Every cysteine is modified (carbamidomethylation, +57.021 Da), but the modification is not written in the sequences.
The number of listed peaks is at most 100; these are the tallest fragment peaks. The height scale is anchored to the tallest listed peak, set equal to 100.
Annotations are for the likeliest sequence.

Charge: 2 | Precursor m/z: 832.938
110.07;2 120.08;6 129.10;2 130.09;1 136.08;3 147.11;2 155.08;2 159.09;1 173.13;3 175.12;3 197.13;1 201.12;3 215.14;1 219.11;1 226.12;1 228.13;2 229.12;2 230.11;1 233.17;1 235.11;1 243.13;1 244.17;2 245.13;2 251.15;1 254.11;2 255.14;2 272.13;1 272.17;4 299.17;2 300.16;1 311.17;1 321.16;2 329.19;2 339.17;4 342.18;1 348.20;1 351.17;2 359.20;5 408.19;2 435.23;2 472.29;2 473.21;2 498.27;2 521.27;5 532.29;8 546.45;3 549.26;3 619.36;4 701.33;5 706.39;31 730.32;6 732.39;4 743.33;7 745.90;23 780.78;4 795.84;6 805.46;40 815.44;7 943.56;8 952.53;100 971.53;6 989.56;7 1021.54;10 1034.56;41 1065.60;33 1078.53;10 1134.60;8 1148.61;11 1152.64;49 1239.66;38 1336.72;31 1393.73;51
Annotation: 175.12 -> y1 +R | 272.17 -> y2 +P | 359.20 -> y3 +S | 472.29 -> y4 +L | 619.36 -> y5 +F | 706.39 -> y6 +S | 805.46 -> y7 +V | 952.53 -> y8 +F | 1065.60 -> y9 +L | 1152.64 -> y10 +S | 1239.66 -> y11 +S | 1336.72 -> y12 +P | 1393.73 -> y13 +G | 745.90 -> y14(2+) +P | 272.13 -> b3 +SSP | 255.14 -> y2-NH3 | 342.18 -> y3-NH3 | 254.11 -> b3-H2O | 408.19 -> b5-H2O | 155.08 -> internal PG | 173.13 -> internal SL-CO | 201.12 -> internal SL | 235.11 -> internal SF | 120.08 -> imm F
Matches: {"SSPGPSSLFVSFLSPR": "confident, 99%"}
Modifications: none | Calculated monoisotopic mass: 1663.8570 Da | Matched intensity: 68% | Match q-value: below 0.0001 | Protein match: Uncharacterized protein (BN1205_067710, V4ZBH1) | Protein positions: 921-936 | Taxon: Toxoplasma gondii | Precursor neutral mass: 1663.861 Da | Order not fixed by the main ion series: none

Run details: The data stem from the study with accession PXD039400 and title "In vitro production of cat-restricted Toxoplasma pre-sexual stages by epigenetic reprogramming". Species listed for the study: Homo sapiens and Toxoplasma gondii RH. Proteins were cut into peptides with trypsin. Instrument | Q Exactive HF.